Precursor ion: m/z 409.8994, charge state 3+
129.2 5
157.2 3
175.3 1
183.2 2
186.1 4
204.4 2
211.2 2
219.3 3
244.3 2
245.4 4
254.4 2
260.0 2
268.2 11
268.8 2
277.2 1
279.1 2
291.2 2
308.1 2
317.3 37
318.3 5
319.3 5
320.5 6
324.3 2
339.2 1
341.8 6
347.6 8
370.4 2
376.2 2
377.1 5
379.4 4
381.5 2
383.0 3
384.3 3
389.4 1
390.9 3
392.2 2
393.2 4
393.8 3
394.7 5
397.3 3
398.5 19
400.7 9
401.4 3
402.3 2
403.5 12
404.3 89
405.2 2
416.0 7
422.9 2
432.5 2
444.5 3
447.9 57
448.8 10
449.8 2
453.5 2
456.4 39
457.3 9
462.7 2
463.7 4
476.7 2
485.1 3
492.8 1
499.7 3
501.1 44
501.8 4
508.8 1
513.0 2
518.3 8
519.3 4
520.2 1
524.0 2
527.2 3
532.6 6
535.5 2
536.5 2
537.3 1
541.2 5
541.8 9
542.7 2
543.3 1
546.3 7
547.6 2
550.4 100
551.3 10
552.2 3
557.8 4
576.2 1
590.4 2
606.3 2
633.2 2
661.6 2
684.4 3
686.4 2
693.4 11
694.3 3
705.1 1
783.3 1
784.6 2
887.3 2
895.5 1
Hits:
1) KVLGHFNDIGK | near certain
Molecular formula: C56H90N16O15
Intensity explained: 54%
Backbone bonds with an ion: 8 of 10
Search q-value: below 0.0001
Precursor neutral mass: 1226.676 Da
Interpreted peaks: 268.2 is b5^2, 317.3 is y3, 341.8 is b6^2, 398.5 is b4 or b7^2, 404.3 is precursor-18^3, 416.0 is y7^2, 444.5 is y8^2, 456.4 is b8^2, 501.1 is y9^2, 513.0 is b9^2, 535.5 is b5, 546.3 is y5, 550.4 is y10^2, 693.4 is y6, 694.3 is y6 isotope

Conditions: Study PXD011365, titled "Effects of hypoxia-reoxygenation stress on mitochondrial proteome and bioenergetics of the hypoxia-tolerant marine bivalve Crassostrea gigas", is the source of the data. Material from Magallana gigas was analysed. Sample details: material: gill mitochondria; extract: phosphoprotein-enriched mitochondrial proteins. Proteins were proteolysed with trypsin. Fragment masses are of low resolution, good to about 0.5 m/z.